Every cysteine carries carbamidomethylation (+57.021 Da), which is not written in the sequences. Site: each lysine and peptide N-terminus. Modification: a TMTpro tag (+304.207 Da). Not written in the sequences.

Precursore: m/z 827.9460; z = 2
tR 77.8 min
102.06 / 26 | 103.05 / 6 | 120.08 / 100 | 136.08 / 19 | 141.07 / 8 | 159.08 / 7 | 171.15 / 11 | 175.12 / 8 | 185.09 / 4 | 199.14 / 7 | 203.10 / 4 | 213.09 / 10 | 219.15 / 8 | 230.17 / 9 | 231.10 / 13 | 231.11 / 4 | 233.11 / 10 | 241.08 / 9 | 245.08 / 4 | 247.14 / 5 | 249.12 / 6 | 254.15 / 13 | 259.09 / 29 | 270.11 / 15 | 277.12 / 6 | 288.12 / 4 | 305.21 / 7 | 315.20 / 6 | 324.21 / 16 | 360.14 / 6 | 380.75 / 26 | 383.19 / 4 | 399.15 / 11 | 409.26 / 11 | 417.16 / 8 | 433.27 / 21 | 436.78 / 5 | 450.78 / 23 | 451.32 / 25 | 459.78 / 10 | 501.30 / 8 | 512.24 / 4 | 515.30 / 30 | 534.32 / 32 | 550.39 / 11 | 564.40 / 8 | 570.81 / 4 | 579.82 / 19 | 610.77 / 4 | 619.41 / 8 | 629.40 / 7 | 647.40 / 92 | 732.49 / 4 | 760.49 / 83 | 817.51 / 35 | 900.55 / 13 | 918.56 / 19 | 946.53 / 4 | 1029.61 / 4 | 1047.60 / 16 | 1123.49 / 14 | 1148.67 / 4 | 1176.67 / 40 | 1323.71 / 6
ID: QTLLGTEEFVVD
Chance of being right: 99%
PTMs: only the fixed ones | Calculated monoisotopic mass: 1653.8786 Da | Mass error: -0.7 ppm | Matched intensity: 64% | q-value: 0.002 | Residues whose order the peaks leave open: E8-F9, V11-D12
Fragment ions: 120.08: Imm-F | 647.40: b3 | 760.49: b4 | 817.51: b5 | 534.32: b2 | 259.09: EE internal | 102.06: Imm-E | 433.27: b1 | 918.56: b6 | 1047.60: b7 | 270.11: GTE-H2O internal | 900.55: b6-H2O | 231.10: TE internal | 171.15: VV-CO internal | 213.09: TE-H2O internal | 233.11: y2 | 241.08: EE-H2O internal | 619.41: a3 | 141.07: GT-H2O internal | 417.16: GTEE internal | 219.15: FV-CO internal | 199.14: VV internal | 305.21: tag ion | 159.08: GT internal | 629.40: b3-H2O | 360.14: TEE internal | 1323.71: b9 | 249.12: EF-CO internal | 277.12: EF internal | 247.14: FV internal | 288.12: GTE internal | 203.10: TE-CO internal | 732.49: a4

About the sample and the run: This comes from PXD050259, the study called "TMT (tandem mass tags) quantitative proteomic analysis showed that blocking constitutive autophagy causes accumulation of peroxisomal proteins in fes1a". Sample from Arabidopsis thaliana. Experimental condition: material: seedlings; medium: MS solid medium. The digestion used trypsin. Fragmentation: HCD; instrument: Q Exactive HF.